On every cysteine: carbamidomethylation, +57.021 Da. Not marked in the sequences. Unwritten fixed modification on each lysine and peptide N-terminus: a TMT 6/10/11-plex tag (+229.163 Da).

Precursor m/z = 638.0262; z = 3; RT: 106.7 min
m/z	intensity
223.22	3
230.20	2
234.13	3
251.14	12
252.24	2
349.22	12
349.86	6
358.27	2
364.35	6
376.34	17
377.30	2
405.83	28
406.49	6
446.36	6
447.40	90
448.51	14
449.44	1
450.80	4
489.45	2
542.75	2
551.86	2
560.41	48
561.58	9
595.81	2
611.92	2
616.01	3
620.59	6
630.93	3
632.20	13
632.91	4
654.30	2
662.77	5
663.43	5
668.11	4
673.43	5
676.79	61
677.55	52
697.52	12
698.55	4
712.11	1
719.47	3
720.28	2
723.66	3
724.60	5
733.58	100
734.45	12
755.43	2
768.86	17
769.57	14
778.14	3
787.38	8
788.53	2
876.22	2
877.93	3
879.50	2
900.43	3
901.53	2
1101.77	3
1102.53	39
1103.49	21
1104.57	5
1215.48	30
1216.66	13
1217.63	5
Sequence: QWENISDIHIAK
Conf.: near certain
PTMs: only the fixed ones
Chemical formula: C81[13C]8H140N20[15N]2O24
Calculated mass: 1911.0620 Da
Precursor mass error: -2.7 ppm
Intensity explained: 68%
Bonds covered: 9 of 11
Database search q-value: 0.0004
From protein: Tektin (tekt1, A0A671Y4Y0)
Location: 210-221
Observed mass: 1911.057 Da
Peak identities: y4++ = 349.22, y1 = 376.34, y1 isotope = 377.30, y5++ = 405.83, y2 = 447.40, y2 isotope = 448.51, b7-H2O++ = 542.75, b7++ = 551.86, y3 = 560.41, y3 isotope = 561.58, y9++ = 620.59, parent-H2O+++ = 632.20, b3 = 673.43, b9++ = 676.79, y4 = 697.52, y4 isotope = 698.55, b10++ = 733.58, b11++ or y11-H2O++ = 768.86, y11++ = 778.14, b4 = 787.38, b4 isotope = 788.53, b5 = 900.43, b5 isotope = 901.53, b7 = 1102.53, b7 isotope = 1103.49

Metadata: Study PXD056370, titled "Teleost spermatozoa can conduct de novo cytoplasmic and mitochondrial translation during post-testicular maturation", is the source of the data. The sample originates from Sparus aurata. The protein sample was treated with trypsin for digestion. Fragmentation = CID. Fragment masses are of low resolution, good to about 0.5 m/z.